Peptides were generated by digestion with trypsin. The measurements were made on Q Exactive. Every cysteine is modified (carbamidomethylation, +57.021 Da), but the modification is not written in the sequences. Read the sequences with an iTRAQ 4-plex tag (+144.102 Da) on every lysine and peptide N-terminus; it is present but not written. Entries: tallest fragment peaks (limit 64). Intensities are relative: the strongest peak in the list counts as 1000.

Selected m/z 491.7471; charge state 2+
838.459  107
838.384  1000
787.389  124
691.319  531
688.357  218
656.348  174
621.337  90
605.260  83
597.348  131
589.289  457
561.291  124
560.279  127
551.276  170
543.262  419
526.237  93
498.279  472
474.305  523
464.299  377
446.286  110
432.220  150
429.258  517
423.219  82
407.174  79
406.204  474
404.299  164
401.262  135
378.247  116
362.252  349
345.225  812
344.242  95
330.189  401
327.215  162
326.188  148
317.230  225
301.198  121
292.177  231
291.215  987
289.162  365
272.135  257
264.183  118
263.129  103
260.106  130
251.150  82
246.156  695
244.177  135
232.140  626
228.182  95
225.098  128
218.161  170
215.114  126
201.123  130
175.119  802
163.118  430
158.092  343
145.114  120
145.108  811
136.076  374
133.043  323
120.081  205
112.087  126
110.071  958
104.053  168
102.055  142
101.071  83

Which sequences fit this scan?
FMQAEGR
How sure: very strong, 99%

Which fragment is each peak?
175.119: y(1)
232.140: y(2)
432.220: y(4)
560.279: y(5)
691.319: y(6)
292.177: b(1)
423.219: b(2)
551.276: b(3)
158.092: y(1)-NH3
215.114: y(2)-NH3
264.183: a(1)
101.071: immonium Q
102.055: immonium E
104.053: immonium M
112.087: immonium R-NH3
120.081: immonium F
145.108: intact tag

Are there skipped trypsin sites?
No site was missed.

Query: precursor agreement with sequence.
Compared with the calculated m/z (491.7485), the error amounts to -2.8 ppm.

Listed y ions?
y1, y2, y4, y5 and y6.

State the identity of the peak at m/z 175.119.
Assignment for m/z 175.119: y(1), i.e. the last residue (R), charge 1+.